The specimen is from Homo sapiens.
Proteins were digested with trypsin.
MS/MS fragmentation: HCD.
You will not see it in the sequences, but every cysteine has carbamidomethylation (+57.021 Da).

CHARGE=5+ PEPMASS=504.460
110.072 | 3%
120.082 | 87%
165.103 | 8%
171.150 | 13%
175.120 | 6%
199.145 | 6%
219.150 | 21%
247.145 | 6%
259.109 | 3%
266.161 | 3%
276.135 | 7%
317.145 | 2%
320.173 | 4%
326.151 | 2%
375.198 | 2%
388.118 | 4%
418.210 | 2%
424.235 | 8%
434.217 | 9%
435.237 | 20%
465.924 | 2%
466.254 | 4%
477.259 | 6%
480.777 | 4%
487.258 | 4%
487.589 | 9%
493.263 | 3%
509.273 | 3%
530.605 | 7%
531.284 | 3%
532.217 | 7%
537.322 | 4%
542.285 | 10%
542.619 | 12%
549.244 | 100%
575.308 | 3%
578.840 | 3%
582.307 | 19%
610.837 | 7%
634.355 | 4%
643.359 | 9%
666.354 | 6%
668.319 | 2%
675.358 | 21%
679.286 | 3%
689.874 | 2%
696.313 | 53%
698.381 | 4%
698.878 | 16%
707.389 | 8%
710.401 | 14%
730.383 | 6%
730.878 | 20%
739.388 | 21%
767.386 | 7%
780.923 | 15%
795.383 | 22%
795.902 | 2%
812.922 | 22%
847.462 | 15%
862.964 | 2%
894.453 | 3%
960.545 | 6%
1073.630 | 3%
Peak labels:
175.120 y1 +R
435.237 y3 +PY
582.307 y4 +F
710.401 y5 +K
847.462 y6 +H
424.235 y6^2
960.545 y7 +L
480.777 y7^2
1073.630 y8 +L
537.322 y8^2
610.837 y9^2 +M[Oxidation]
675.358 y10^2 +E
739.388 y11^2 +Q
493.263 y11^3
812.922 y12^2 +F
542.285 y12^3
575.308 y13^3 +V
320.173 b2 +RY
434.217 b3 +N
549.244 b4 +D
696.313 b5 +F
795.383 b6 +V
894.453 b7 +V
418.210 y3-17
578.840 y9-64^2
643.359 y10-64^2
666.354 y10-18^2
707.389 y11-64^2
730.383 y11-18^2
730.878 y11-17^2
780.923 y12-64^2
532.217 b4-17
679.286 b5-17
668.319 a5
767.386 a6
171.150 internal VV-28
199.145 internal VV
219.150 internal FV-28
247.145 internal FV
266.161 internal HK
276.135 internal FQ
110.072 H immonium
120.082 F immonium
542.619 y12^3 isotope
ID: RYNDFVVFQEM[Oxidation]LLHKFPYR
Confidence: 90%
Modifications: oxidation on M11
Chemical formula: C119H172N30O29S
Bonds covered: 16 of 18
Source protein: Sorting nexin-8 (SNX8, Q9Y5X2)
Location: 109-127
Protein's organism: Homo sapiens
Precursor neutral mass: 2517.264 Da